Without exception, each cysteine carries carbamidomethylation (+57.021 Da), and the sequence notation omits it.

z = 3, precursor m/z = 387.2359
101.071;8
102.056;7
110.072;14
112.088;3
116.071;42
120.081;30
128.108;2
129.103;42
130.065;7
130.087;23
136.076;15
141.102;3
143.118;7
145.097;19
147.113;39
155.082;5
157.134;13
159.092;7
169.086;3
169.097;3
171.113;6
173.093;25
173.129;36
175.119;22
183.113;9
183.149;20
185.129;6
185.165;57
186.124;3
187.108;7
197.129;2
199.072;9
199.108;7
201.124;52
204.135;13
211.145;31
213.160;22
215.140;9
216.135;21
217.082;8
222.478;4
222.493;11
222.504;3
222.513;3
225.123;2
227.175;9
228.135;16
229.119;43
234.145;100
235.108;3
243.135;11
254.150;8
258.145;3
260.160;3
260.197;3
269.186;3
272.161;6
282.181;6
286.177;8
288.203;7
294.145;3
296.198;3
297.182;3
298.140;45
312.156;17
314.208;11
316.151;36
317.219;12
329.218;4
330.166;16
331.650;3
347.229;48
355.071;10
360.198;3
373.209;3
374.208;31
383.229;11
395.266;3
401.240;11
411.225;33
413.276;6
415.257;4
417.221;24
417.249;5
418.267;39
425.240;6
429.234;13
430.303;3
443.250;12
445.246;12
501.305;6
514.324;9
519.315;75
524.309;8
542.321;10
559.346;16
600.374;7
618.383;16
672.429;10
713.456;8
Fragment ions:
147.113: y1 +K
234.145: y2 +S
347.229: y3 +I
418.267: y4 +A
519.315: y5 +T
260.160: y5++
618.383: y6 +V
229.119: b2 +VE
316.151: b3 +S
429.234: b4 +L
542.321: b5 +L
129.103: y1-H2O
130.087: y1-NH3
216.135: y2-H2O
329.218: y3-H2O
401.240: y4-NH3
501.305: y5-H2O
600.374: y6-H2O
713.456: y7-H2O
298.140: b3-H2O
411.225: b4-H2O
524.309: b5-H2O
201.124: a2
514.324: a5
145.097: TA-CO internal
155.082: TA-H2O internal
157.134: AI-CO internal
173.093: TA internal
185.129: AI internal
185.165: LV-CO internal
199.072: ES-H2O internal
213.160: LV internal
217.082: ES internal
227.175: LL internal
254.150: VTA-H2O internal
272.161: VTA internal
286.177: TAI internal
296.198: SLL-H2O internal
312.156: ESL-H2O internal
314.208: SLL internal
330.166: ESL internal
373.209: TAIS internal
413.276: SLLV internal
443.250: ESLL internal
102.056: imm(E)
Candidate: VESLLVTAISK
Certainty: confident, 99%
Modified residues: none
Elemental formula: C52H94N12O17
Theoretical neutral mass: 1158.6860 Da
Precursor error: -0.1 ppm
Intensity explained: 64%
Bonds covered: 9 of 10
Neutral mass: 1158.686 Da
Order not fixed by the main ion series: V1-E2

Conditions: organism=Homo sapiens. Sample details: material: bladder tissue; method: LC-MS/MS, Q Exactive HF. Digest: trypsin. MS/MS fragmentation: HCD.